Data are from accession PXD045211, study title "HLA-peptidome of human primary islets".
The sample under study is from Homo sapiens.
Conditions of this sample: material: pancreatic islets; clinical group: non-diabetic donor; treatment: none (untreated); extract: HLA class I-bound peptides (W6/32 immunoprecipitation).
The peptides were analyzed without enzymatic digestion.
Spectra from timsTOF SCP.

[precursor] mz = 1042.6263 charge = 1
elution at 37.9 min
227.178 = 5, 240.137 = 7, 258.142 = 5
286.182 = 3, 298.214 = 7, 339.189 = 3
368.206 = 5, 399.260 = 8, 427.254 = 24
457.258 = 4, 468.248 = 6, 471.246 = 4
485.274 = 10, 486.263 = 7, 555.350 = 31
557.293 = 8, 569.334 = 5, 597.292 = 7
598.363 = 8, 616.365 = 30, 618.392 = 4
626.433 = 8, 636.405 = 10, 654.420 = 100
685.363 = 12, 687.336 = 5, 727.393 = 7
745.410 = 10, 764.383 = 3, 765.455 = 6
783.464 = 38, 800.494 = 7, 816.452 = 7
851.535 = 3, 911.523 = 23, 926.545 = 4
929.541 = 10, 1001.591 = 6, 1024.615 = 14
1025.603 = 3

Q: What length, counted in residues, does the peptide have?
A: 9 residues.

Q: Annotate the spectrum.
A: 227.178 -> b2, 240.137 -> int(EK-H2O), 258.142 -> int(EK), 298.214 -> b3, 399.260 -> a4, 427.254 -> b4, 471.246 -> y4-NH3, 485.274 -> int(KVEQ), 486.263 -> int(EKVE), 555.350 -> b5, 598.363 -> y5-H2O, 616.365 -> y5, 626.433 -> a6, 636.405 -> b6-H2O, 654.420 -> b6, 727.393 -> y6-H2O, 745.410 -> y6, 765.455 -> b7-H2O, 783.464 -> b7, 816.452 -> y7, 911.523 -> b8, 929.541 -> y8, 1024.615 -> prec-H2O, 1025.603 -> prec-NH3

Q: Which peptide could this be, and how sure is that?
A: LLAEKVEQL
Assignment confidence: 99%
Competing matches: none found

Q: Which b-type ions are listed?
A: b2, b3, b4, b5, b6, b7 and b8.